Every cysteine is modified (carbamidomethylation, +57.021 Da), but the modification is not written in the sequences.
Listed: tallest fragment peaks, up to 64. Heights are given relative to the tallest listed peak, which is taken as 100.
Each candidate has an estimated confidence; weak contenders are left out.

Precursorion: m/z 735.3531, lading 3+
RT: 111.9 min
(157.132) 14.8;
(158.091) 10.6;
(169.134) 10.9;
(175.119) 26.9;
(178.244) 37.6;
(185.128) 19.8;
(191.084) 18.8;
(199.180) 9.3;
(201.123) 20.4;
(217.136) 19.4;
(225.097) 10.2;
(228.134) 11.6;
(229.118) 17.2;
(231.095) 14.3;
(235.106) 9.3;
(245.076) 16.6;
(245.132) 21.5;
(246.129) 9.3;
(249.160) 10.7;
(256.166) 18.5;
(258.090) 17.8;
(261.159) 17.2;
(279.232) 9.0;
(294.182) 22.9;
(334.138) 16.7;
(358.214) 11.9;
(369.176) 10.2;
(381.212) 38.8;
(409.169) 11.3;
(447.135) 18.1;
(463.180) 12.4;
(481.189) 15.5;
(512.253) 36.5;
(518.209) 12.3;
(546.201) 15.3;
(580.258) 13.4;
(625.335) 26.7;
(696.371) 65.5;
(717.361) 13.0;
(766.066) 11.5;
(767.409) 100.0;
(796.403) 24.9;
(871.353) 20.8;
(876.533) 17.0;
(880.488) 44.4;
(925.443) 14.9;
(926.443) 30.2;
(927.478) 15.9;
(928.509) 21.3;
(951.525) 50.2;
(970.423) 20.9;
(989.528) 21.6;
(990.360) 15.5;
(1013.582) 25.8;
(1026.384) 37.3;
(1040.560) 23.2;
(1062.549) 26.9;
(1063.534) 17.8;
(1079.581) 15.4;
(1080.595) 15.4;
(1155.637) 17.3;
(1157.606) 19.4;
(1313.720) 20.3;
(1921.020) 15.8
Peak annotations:
256.166,int(ALA)
294.182,y(2)
334.138,b(3)-18
381.212,y(3)
447.135,int(DSDE)
463.180,b(4)-18
481.189,b(4)
512.253,y(4)
580.258,b(5)
625.335,y(5)
696.371,y(6)
767.409,y(7)
880.488,y(8)
951.525,y(9)
1026.384,b(9)
1062.549,y(10)-17
1079.581,y(10)
Candidate sequences: {"YSTEVDSDEVQALAALMSFK": "near certain, 99%"}
Monoisotopic mass: 2203.0355 Da
Intensity explained: 41%
Bond coverage: 12 of 19
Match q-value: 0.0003
From protein: Glutamate dehydrogenase (g.30546, A0A1B6F7Z4)

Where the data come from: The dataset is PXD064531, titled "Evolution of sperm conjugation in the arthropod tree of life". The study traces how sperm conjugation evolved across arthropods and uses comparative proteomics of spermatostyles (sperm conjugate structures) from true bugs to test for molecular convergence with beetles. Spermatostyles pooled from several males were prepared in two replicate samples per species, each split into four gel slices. The protein sample was treated with trypsin for digestion. Instrument | Orbitrap Fusion Lumos.